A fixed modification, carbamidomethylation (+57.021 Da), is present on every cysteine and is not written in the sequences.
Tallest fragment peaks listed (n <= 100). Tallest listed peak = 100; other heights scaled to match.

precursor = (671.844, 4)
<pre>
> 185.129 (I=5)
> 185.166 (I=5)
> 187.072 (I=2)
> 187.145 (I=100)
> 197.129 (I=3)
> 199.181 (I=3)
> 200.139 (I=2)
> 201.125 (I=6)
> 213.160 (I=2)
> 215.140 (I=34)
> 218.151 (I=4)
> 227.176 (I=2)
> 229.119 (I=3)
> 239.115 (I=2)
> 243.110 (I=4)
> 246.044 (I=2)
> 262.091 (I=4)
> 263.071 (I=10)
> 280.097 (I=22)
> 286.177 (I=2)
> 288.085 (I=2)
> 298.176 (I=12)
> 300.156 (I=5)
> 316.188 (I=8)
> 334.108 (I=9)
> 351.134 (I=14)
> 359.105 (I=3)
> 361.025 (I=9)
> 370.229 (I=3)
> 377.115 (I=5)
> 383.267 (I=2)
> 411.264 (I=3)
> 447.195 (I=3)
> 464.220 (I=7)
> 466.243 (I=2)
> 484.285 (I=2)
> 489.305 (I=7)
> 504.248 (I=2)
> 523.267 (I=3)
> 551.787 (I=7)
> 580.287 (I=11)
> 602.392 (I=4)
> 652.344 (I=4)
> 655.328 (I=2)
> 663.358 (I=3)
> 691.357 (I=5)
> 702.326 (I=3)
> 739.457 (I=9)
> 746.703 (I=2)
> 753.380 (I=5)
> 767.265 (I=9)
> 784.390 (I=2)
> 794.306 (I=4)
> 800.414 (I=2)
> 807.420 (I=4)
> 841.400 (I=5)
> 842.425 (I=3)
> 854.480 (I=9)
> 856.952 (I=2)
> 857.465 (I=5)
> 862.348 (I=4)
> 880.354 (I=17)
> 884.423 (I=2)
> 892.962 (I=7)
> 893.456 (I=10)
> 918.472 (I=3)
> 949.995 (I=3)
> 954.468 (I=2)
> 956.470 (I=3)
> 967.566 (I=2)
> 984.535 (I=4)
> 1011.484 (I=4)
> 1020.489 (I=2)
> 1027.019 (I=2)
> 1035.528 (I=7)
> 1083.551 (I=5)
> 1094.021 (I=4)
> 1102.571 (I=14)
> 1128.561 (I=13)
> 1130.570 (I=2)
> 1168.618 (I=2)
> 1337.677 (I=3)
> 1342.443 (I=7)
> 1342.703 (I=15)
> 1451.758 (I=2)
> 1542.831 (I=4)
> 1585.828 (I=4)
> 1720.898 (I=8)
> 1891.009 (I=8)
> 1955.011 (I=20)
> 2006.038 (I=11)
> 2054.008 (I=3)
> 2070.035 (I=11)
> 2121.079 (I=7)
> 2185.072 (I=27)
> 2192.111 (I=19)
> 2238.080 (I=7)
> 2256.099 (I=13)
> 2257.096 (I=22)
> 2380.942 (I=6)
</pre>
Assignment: TLTIADN(deam)GIGM(ox)NRDEVIDHLGTIAK (about even, 55%); TLTIADNGIGM(ox)N(deam)RDEVIDHLGTIAK (less likely, 25%); something else (less likely, 20%)
Identified fragments (first sequence): 187.145 a2; 215.140 b2; 2185.072 y20; 2257.096 y21 13C; 1955.011 y18; 2192.111 y21-CH4SO; 2256.099 y21; 1128.561 y21²⁺; 298.176 b3-H2O; 2070.035 y19; 2006.038 y19-CH4SO; 893.456 y16²⁺ 13C; 854.480 y8; 739.457 y7; 316.188 b3; 1891.009 y18-CH4SO; 1035.528 y19²⁺; 489.305 y5; 2121.079 y20-CH4SO; 892.962 y16²⁺; 2238.080 y21-H2O; 201.125 y2-NH3; 300.156 int(IAD); 185.166 int(VI-CO); 185.129 int(IA); 652.344 y18³⁺; 218.151 y2; 602.392 y6; 411.264 b4-H2O; 197.129 b2-H2O; 370.229 y7²⁺; 229.119 int(EV); 967.566 y9; 213.160 int(VI); 286.177 int(TIA); 187.072 int(AD); 288.085 int(DN(deam)G); 484.285 y9²⁺; 200.139 y2-H2O; 1027.019 y19-NH3²⁺

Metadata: The sample is from Enterobacter cloacae. Protease for the digest: trypsin. Spectra from Q Exactive Plus. These are deconvoluted peaks, so an ion of higher charge, the precursor included, can appear at its 1+ m/z.